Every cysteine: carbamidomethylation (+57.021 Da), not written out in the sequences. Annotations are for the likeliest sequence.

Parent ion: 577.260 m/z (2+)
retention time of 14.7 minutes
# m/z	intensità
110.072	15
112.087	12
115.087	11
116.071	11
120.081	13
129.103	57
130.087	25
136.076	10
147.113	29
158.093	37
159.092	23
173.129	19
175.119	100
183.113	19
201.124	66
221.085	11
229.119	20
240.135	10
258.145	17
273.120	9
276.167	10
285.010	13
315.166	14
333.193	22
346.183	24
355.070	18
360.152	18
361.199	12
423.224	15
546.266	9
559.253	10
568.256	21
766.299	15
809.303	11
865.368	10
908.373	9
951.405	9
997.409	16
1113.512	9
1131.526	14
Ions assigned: y1+ = 175.12, y3+ = 346.18, y5+ = 546.27, b2+ = 229.12, y1-NH3+ = 158.09, y7-NH3+ = 809.30, y8-NH3+ = 908.37, a2+ = 201.12, precursor-H2O++ = 568.26, imm. R-NH3 = 112.09
Call: EVVEEAENGR, carrying a sodium ion in place of a proton (+21.982 Da) at an undetermined site
Probability correct: 0.35
Measured neutral mass: 1152.505 Da

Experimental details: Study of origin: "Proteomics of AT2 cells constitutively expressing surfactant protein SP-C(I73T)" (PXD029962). Sample from Mus musculus. Sample details: strain: C57BL/6J; material: isolated lung alveolar type 2 cells; genotype: Sftpc I73T knock-in (I73T/CreERT). Peptides were produced with trypsin as the protease. Setup: Q Exactive HF, HCD.